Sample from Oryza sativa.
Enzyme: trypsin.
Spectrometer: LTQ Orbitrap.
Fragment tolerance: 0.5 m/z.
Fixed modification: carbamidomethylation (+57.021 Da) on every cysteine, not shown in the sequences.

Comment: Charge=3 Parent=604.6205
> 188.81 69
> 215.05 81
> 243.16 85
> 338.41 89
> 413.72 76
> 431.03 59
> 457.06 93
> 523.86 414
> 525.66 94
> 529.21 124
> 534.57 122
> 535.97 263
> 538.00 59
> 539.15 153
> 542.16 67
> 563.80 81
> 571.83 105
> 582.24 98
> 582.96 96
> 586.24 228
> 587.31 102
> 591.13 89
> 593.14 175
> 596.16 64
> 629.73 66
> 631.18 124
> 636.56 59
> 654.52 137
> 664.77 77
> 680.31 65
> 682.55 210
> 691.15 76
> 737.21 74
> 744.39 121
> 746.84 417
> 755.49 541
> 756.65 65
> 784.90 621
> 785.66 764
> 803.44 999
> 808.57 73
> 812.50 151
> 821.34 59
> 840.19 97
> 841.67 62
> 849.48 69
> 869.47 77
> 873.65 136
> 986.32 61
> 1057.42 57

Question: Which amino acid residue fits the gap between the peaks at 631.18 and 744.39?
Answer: Measured gap 113.21 versus residue mass 113.08: a match to leucine or isoleucine (L/I).

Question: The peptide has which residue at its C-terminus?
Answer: Arginine, i.e. R.

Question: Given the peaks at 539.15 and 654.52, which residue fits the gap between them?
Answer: It works out to 115.37, which fits aspartate (D) (residue mass 115.03).

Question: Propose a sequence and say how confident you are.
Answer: GMLEEALEIATDSNYR - 99%

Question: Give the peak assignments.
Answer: 338.41 -> y2; 413.72 -> y7++; 529.21 -> b10++; 539.15 -> y4; 542.16 -> b5-H2O; 631.18 -> b6; 654.52 -> y5; 682.55 -> y12-H2O++; 744.39 -> b7; 755.49 -> y6; 756.65 -> y6 isotope; 803.44 -> y14-H2O++; 808.57 -> y7-H2O; 812.50 -> y14++; 873.65 -> b8; 1057.42 -> b10

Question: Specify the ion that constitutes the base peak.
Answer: The peak at m/z 803.44 is y14-H2O++: the last 14 residues (LEEALEIATDSNYR), charge 2+ after loss of water.

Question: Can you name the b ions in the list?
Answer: b6, b7, b8 and b10.